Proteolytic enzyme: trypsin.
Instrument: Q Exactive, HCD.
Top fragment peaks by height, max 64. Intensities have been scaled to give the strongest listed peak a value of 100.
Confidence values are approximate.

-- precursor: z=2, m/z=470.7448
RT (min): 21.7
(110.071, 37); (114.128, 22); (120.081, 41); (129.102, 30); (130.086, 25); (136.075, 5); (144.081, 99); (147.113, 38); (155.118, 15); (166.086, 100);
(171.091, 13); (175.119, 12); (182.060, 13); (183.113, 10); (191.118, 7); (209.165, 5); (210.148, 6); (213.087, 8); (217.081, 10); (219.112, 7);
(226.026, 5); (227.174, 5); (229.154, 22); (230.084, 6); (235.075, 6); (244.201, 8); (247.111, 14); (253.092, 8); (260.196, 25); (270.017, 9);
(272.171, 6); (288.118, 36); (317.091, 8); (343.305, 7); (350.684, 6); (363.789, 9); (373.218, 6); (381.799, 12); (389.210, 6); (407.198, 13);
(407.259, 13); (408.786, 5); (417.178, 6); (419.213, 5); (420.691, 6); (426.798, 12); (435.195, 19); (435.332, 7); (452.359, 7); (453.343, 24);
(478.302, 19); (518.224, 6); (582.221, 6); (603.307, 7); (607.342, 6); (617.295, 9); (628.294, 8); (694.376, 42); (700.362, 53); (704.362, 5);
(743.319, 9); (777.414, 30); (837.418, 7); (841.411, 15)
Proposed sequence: VM(+15.99)SEAFIK
Confidence in the match: confident, 99%
Error: +1.6 ppm
Matched intensity: 32%
Bonds covered: 6 of 7
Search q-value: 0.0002
Neutral mass: 939.475 Da
Residues the ladder does not order: A5-F6
Peak labels: imm F = 120.081, y1-H2O = 129.102, y1-NH3 = 130.086, y1 = 147.113, b2-CH4SO = 183.113, b2 = 247.111, y2 = 260.196, SEA internal = 288.118, y4 = 478.302, y5 = 607.342, b6-CH4SO = 617.295, y6 = 694.376, y7-CH4SO = 777.414, y7 = 841.411